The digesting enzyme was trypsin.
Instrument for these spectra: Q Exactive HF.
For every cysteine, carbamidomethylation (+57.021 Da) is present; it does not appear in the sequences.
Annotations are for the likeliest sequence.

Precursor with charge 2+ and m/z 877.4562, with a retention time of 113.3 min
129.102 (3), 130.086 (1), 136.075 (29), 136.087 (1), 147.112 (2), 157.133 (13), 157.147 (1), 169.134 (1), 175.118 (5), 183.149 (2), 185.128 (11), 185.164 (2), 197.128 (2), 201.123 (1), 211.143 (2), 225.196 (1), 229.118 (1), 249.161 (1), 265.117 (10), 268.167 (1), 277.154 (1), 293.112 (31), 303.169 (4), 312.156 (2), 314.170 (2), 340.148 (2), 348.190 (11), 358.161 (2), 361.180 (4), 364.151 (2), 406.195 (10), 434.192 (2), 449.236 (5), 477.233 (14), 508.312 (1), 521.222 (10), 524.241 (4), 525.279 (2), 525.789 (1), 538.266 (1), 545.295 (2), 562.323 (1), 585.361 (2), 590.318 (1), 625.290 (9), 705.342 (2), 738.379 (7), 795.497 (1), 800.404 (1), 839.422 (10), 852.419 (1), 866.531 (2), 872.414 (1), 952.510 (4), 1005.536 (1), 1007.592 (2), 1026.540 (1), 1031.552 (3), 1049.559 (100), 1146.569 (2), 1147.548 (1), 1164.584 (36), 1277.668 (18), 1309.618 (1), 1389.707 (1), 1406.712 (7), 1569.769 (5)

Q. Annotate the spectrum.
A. 136.08: imm. Y; 157.13: a2; 175.12: y1; 183.15: internal PL-CO; 185.13: b2; 201.12: internal LD-CO; 211.14: internal PL; 229.12: internal LD; 249.16: internal IY-CO; 265.12: internal TY; 277.15: internal IY; 293.11: internal YE; 340.15: internal ELD-H2O; 348.19: b3; 358.16: internal ELD; 361.18: y3; 406.20: internal IYE; 449.24: a4; 477.23: b4; 521.22: internal YELD; 524.24: y4; 525.28: y9^2; 562.32: a5; 590.32: b5; 625.29: y5; 705.34: b6; 738.38: y6; 839.42: y7; 952.51: y8; 1031.55: y9-H2O; 1049.56: y9; 1146.57: y10-H2O; 1147.55: y10-NH3; 1164.58: y10; 1277.67: y11; 1406.71: y12; 1569.77: y13

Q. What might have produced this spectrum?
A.
  AIYELDPLTLTYGER (firm, 99%)

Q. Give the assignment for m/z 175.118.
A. You are looking at y1 at m/z 175.118, which corresponds to the last residue (R), charge 1+.